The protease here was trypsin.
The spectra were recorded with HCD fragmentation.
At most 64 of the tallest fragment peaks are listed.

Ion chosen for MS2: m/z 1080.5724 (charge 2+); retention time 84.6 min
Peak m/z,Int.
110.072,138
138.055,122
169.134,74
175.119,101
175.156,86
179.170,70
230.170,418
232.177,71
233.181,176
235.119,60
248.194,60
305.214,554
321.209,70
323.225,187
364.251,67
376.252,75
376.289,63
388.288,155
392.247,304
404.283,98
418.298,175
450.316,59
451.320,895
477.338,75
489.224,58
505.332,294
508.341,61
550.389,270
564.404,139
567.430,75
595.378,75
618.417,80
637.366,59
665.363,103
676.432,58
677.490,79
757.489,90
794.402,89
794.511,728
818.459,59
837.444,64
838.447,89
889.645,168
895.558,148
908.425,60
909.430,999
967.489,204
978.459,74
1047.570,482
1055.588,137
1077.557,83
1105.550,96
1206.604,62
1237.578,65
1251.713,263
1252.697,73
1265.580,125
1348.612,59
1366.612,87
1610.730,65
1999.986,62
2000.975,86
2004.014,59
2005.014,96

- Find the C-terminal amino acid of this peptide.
  Lysine [K].

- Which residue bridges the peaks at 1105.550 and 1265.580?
  The two peaks differ by 160.030; this matches cysteine (C) with carbamidomethylation, residue mass 160.031.

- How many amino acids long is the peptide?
  The peptide has 13 residues.

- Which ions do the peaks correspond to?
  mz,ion
909.430,b5
451.320,y1
794.511,y4
305.214,whole tag
392.247,b1
505.332,b2
550.389,y2
1251.713,y8
895.558,y5
1055.588,y6
1265.580,b8
665.363,b3
1105.550,b7
794.402,b4
1077.557,a7
477.338,a2
364.251,a1
637.366,a3
1348.612,b9-H2O

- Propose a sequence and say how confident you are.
  (+304.21)-SLC(+57.02)EDPVC(+57.02)TPFVK(+304.21)
Reliability: 0.99

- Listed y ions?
  y1, y2, y4, y5, y6 and y8.

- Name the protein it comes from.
  Carbohydrate sulfotransferase 3 (CHST3, Q7LGC8, Homo sapiens), residues 227 to 239.